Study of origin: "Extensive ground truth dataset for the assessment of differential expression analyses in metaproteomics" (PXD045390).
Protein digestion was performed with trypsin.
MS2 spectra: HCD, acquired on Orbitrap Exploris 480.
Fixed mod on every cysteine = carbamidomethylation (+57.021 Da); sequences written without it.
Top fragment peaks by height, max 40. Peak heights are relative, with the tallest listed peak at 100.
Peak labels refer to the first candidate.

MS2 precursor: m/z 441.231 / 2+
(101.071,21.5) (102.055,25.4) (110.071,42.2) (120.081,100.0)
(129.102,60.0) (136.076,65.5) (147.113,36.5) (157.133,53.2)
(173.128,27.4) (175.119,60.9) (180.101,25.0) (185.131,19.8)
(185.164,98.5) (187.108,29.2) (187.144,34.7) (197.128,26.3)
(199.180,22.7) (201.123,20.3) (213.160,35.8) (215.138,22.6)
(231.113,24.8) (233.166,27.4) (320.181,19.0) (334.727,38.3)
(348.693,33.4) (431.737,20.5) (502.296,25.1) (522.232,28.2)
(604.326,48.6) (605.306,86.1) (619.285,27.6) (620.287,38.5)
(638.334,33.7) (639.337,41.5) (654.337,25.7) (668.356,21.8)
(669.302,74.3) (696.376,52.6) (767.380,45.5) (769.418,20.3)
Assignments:
175.119	y1 +R
522.232	y4 +SEM
669.302	y5 +F
213.160	b2 +VL
185.164	a2
102.055	E immonium
120.081	F immonium
Top candidate: VLFSEMR 0.30; else VLFAEM(+15.99)R 0.20; else LVFEAM(+15.99)R 0.10
The fragments do not clearly separate these candidates.
Neutral mass: 880.447 Da